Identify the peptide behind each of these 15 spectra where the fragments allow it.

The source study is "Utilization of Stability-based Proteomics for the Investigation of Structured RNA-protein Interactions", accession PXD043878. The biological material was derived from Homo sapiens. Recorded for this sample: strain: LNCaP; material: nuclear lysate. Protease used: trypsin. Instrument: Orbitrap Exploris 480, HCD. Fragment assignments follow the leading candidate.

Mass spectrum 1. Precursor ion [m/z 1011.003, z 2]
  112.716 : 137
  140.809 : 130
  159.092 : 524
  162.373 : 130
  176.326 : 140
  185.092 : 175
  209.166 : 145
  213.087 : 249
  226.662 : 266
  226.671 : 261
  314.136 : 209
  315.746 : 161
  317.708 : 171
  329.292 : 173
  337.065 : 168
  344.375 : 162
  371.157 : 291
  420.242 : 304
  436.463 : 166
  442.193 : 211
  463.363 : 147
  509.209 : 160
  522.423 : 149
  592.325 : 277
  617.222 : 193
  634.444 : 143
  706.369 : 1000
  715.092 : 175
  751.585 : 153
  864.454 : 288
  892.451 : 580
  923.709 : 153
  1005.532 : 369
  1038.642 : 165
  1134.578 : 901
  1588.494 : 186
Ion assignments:
- b1, 420.242
- b3, 592.325
- b4, 706.369
- b5, 892.451
- b6, 1005.532
- b7, 1134.578
- a5, 864.454
- int PD-CO, 185.092
- int PD, 213.087
- int PDT, 314.136
- int PDTG, 371.157
- int PDTGA, 442.193
- imm(W), 159.092
Best match: (tmtpro)-DTANWLEINPDTGAIS, probability 75%

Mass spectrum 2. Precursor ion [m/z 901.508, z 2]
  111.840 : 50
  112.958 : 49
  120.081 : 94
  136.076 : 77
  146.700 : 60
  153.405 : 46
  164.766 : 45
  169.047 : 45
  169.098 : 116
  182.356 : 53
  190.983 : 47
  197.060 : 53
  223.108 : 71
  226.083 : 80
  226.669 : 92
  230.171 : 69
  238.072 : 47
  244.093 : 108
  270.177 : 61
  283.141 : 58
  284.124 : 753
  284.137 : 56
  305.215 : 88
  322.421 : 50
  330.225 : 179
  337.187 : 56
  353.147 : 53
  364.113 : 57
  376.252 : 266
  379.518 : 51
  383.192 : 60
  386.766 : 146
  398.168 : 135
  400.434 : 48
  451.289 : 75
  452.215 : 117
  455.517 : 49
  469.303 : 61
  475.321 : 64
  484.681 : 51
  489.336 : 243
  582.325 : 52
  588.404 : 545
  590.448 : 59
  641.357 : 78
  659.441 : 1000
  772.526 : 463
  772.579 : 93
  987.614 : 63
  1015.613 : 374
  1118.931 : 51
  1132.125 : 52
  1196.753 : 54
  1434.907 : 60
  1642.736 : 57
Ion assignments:
- b1, 376.252
- b2, 489.336
- b3, 588.404
- b4, 659.441
- b5, 772.526
- b7, 1015.613
- a7, 987.614
- int PA, 169.098
- int EN-H2O, 226.083
- int EN, 244.093
- int NPA, 283.141
- int PAD, 284.124
- int PADV, 383.192
- int NPAD, 398.168
- cleaved tag, 305.215
Best match: (tmtpro)-AIVAIENPADVSVIS, probability 75%

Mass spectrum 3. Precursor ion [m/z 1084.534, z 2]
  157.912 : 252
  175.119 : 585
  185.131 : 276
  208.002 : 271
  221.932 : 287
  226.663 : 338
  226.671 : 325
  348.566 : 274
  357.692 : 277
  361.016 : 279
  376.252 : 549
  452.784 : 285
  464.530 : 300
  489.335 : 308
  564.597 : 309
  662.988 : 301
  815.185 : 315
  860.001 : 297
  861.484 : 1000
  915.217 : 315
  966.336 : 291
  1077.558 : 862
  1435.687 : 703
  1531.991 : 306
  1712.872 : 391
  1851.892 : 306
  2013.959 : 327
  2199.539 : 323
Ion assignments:
- y1, 175.119
- y7, 861.484
- y9, 1077.558
- y12, 1435.687
- b1, 376.252
- b2, 489.335
Best match: (tmtpro)-ALEDGWDSEPFTLVER, probability 90%
Source protein: Cytosolic non-specific dipeptidase (CNDP2, Q96KP4)
Organism: Homo sapiens
Residues the ladder does not order: E3-D4, G5-D7, S8-E9, P10-E15

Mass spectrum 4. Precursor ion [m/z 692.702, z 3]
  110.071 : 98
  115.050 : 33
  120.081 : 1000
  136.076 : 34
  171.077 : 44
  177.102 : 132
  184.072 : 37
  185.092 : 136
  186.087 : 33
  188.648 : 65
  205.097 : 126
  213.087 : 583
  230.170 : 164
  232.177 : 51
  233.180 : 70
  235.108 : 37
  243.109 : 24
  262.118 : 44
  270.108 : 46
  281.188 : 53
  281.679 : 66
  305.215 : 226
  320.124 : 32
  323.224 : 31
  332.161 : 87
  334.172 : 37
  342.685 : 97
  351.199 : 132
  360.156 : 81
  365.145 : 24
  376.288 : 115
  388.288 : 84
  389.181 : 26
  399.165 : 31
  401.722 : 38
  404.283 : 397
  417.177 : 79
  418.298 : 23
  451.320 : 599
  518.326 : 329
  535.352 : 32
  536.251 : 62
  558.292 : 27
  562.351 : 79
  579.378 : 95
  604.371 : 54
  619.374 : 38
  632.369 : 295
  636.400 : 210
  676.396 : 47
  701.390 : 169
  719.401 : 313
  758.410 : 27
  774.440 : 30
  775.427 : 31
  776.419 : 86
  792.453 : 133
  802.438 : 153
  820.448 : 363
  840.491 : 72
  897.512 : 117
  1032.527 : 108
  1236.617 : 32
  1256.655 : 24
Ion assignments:
- y1, 451.320
- y2, 579.378
- y3, 636.400
- y5, 840.491
- y6, 897.512
- y9, 1256.655
- b1, 404.283
- b2, 518.326
- b3, 632.369
- b4, 719.401
- b5, 820.448
- b7, 1032.527
- b9, 1236.617
- y2-NH3, 562.351
- y2-NH3++, 281.679
- y3-NH3, 619.374
- y4-NH3, 676.396
- b4-H2O, 701.390
- b5-H2O, 802.438
- a1, 376.288
- a3, 604.371
- a5, 792.453
- int GG, 115.050
- int FG-CO, 177.102
- int PD-CO, 185.092
- int GQ, 186.087
- int FG, 205.097
- int PD, 213.087
- int GGQ, 243.109
- int GFG, 262.118
- int DFG, 320.124
- int PDF, 360.156
- int PDFG, 417.177
- imm(F), 120.081
- cleaved tag, 305.215
Best match: (tmtpro)-VNNSTPDFGFGGQK(tmtpro), probability 99%
Source protein: Far upstream element-binding protein 2 (KHSRP, Q92945)
Organism: Homo sapiens
Residues the ladder does not order: P6-D7, F10-G11

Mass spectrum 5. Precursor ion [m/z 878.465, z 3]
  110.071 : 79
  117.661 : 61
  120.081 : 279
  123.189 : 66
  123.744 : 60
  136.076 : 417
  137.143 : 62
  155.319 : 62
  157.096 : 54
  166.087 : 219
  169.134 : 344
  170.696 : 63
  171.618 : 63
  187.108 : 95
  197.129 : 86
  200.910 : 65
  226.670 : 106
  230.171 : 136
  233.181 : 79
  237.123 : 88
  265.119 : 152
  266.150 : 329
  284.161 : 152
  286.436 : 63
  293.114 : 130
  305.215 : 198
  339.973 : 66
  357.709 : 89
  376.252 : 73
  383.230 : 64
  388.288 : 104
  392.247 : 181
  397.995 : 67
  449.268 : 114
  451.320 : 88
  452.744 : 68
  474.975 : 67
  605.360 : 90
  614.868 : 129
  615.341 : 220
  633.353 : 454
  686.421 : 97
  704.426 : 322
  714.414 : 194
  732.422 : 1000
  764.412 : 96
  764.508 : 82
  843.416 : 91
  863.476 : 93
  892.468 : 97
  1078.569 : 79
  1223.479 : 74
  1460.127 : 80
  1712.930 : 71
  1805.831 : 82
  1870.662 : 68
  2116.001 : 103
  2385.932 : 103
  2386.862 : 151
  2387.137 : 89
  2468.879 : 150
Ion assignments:
- y1, 166.087
- y2, 237.123
- b1, 392.247
- b2, 449.268
- b4, 633.353
- b5, 732.422
- b4-H2O, 615.341
- b5-H2O, 714.414
- a4, 605.360
- a5, 704.426
- int PSV-H2O, 266.150
- int PSV, 284.161
- int SVPV, 383.230
- int TK(tmtpro)DD, 764.412
- imm(F), 120.081
- imm(Y), 136.076
- cleaved tag, 305.215
Best match: (tmtpro)-SGPSVPVSVQTK(tmtpro)DDVYEAF, probability 90%
Source protein: WW domain-binding protein 11 (WBP11, Q9Y2W2)
Organism: Homo sapiens
Residues the ladder does not order: P3-S4, P6-E17

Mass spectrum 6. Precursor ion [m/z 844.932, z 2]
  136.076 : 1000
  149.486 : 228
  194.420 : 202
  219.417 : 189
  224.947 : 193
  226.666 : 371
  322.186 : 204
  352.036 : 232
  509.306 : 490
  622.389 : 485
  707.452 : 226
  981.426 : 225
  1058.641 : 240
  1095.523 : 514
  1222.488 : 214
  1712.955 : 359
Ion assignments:
- b2, 509.306
- b3, 622.389
- b7, 1095.523
- imm(Y), 136.076
Best match: (tmtpro)-FGIDDQDYLVSL, probability 45%

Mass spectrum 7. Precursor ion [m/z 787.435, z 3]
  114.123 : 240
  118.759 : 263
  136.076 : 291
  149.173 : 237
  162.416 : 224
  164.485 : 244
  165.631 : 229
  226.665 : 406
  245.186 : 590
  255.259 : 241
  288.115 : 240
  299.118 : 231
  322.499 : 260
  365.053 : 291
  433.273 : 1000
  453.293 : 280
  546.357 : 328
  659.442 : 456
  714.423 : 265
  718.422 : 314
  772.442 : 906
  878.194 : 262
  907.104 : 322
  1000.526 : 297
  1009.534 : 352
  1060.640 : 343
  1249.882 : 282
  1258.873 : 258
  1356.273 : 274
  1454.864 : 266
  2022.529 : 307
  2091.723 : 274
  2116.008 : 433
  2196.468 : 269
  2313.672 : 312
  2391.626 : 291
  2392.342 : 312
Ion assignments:
- y2, 245.186
- b1, 433.273
- b2, 546.357
- b3, 659.442
- b11++, 772.442
- b16-NH3++, 1000.526
Best match: (tmtpro)-QLLLTADDRVNPC(mmts)IGGVIL, probability 90%
Source protein: Fructose-bisphosphate aldolase A (ALDOA, P04075)
Organism: Homo sapiens
Residues the ladder does not order: L4-N11, P12-V17

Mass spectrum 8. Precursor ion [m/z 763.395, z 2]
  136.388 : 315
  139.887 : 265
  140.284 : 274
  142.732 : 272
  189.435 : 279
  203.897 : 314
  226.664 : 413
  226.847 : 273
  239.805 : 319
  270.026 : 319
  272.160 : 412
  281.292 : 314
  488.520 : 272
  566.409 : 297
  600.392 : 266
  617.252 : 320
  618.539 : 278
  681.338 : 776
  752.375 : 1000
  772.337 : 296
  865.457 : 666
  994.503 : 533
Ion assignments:
- b3, 681.338
- b4, 752.375
- b5, 865.457
- b6, 994.503
- y3-H2O, 272.160
Best match: (tmtpro)-C(mmts)LNALEELGTL, probability 80%

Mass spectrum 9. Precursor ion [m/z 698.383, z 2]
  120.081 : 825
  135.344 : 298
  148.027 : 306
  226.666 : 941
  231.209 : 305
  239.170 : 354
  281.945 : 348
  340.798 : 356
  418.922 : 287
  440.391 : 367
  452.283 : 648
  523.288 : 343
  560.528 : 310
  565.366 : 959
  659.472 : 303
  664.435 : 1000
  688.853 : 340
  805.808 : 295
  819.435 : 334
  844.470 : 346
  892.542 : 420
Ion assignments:
- b1, 452.283
- b2, 565.366
- b3, 664.435
- b5, 892.542
- imm(F), 120.081
Best match: (tmtpro)-FLVLDEADGL, probability 60%

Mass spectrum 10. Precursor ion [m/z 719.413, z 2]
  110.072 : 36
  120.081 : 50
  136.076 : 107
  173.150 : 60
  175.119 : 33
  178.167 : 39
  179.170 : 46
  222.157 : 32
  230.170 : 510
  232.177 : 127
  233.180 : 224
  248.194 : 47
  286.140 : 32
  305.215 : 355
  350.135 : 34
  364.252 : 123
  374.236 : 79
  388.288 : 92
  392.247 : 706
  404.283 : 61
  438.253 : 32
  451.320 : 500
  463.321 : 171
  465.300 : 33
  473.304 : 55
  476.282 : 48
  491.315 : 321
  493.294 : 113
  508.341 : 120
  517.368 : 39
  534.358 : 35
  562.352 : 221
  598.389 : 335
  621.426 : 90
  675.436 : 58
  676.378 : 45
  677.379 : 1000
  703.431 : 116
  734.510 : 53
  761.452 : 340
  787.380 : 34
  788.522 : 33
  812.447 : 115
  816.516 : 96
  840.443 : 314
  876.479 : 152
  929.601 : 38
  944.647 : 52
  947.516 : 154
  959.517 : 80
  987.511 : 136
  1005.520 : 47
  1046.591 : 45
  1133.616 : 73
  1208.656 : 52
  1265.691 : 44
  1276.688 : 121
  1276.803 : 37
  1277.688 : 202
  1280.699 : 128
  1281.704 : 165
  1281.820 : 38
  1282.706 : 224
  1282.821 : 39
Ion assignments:
- y1, 451.320
- y2, 598.389
- y3, 761.452
- y4, 876.479
- y5, 947.516
- y6, 1046.591
- b1, 392.247
- b2, 491.315
- b3, 562.352
- b4, 677.379
- b5, 840.443
- b6, 987.511
- b2-H2O, 473.304
- a1, 364.252
- a2, 463.321
- a3, 534.358
- a5, 812.447
- a6, 959.517
- int VAD, 286.140
- int ADY, 350.135
- imm(F), 120.081
- imm(Y), 136.076
- cleaved tag, 305.215
Best match: (tmtpro)-SVADYFK(tmtpro), probability 99%
Source protein: RNA-binding protein FUS (FUS, P35637)
Organism: Homo sapiens
Residues the ladder does not order: none

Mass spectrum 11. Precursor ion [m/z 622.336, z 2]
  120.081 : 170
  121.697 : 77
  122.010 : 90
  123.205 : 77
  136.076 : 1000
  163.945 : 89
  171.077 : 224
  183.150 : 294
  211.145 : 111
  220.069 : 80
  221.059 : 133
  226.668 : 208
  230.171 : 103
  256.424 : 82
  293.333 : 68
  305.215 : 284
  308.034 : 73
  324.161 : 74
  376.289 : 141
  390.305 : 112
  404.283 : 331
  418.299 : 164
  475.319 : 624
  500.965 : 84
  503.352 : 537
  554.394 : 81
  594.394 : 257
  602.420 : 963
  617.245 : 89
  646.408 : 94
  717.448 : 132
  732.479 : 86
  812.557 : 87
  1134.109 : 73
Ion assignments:
- b1, 404.283
- b2, 503.352
- b3, 602.420
- b5, 812.557
- a1, 376.289
- int PI-CO, 183.150
- int PI, 211.145
- imm(Y), 136.076
- cleaved tag, 305.215
Best match: (tmtpro)-VVVPIYC(mmts)T, probability 90%
Source protein: Calcium homeostasis endoplasmic reticulum protein (CHERP, Q8IWX8)
Organism: Homo sapiens
Residues the ladder does not order: P4-I5, Y6-T8

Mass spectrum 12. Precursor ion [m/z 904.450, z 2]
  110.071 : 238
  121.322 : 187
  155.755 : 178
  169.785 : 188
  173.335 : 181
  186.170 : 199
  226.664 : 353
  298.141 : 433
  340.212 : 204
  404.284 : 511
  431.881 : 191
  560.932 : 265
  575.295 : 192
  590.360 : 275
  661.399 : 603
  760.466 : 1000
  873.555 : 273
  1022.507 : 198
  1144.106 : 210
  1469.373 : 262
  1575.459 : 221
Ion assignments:
- b1, 404.284
- b2, 590.360
- b3, 661.399
- b4, 760.466
- b5, 873.555
- int PEA, 298.141
Best match: (tmtpro)-VWAVLPSSPEAC(mmts)GAA, probability 90%
Source protein: Iron-sulfur cluster assembly factor IBA57, mitochondrial (IBA57, Q5T440)
Organism: Homo sapiens
Residues the ladder does not order: P6-A15

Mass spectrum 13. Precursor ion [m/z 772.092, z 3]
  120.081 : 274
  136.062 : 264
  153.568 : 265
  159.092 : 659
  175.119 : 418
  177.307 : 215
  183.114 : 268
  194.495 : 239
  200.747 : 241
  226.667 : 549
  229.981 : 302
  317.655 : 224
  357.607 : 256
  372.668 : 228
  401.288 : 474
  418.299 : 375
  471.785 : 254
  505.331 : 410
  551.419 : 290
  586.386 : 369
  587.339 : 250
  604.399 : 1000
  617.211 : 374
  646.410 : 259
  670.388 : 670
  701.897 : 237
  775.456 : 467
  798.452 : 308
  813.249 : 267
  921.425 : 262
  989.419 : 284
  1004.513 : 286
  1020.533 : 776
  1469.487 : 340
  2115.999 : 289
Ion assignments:
- y1, 175.119
- y3, 401.288
- y6, 670.388
- y7, 798.452
- b1, 418.299
- b2, 505.331
- b3, 604.399
- b6, 1020.533
- b3-H2O, 586.386
- imm(W), 159.092
Best match: (tmtpro)-ISVWDDVGNLIQPGDIIR, probability 90%
Source protein: SOSS complex subunit B1 (NABP2, Q9BQ15)
Organism: Homo sapiens
Residues the ladder does not order: W4-D6, V7-I11, P13-D15

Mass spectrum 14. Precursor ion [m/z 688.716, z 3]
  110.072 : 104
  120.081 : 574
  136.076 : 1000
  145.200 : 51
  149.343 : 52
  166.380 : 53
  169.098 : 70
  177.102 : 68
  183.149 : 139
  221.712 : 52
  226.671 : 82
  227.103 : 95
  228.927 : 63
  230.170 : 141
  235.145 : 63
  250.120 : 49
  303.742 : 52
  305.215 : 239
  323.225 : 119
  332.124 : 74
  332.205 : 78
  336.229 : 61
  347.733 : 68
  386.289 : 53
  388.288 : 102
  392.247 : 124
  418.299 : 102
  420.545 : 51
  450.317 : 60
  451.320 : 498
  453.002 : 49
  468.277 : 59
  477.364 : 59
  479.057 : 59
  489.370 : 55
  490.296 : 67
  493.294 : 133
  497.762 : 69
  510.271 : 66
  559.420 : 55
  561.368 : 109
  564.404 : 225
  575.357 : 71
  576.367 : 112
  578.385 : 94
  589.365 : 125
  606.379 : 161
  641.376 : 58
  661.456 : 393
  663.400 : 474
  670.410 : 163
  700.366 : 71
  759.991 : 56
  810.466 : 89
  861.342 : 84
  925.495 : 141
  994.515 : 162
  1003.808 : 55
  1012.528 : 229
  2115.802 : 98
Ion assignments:
- y1, 451.320
- y2, 564.404
- y3, 661.456
- b1, 392.247
- b2, 493.294
- b3, 606.379
- b4, 663.400
- b5, 810.466
- b6, 925.495
- b7, 1012.528
- b7-H2O, 994.515
- a3, 578.385
- int EP, 227.103
- imm(F), 120.081
- imm(Y), 136.076
- cleaved tag, 305.215
Best match: (tmtpro)-STLGFDSYVEPLK(tmtpro), probability 99%
Source protein: Nuclear transcription factor Y subunit beta (NFYB, P25208)
Organism: Homo sapiens
Residues the ladder does not order: Y8-E10

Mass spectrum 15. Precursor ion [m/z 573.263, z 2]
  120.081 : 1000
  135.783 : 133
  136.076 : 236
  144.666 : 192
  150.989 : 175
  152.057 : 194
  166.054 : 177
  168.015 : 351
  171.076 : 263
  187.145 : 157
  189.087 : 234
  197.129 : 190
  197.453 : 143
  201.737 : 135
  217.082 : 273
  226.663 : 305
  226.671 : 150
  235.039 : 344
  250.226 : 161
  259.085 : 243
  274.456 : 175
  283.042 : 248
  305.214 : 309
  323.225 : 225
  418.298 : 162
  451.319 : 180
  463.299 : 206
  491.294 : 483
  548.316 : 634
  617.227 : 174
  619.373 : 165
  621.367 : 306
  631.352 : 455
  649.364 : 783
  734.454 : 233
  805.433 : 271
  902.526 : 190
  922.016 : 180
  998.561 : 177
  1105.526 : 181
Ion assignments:
- y1, 168.015
- y2, 283.042
- b1, 491.294
- b2, 548.316
- b3, 649.364
- b3-H2O, 631.352
- a1, 463.299
- a3, 621.367
- cleaved tag, 305.214
Best match: (tmtpro)-WGTLTDC(mmts), probability 98%
Residues the ladder does not order: L4-T5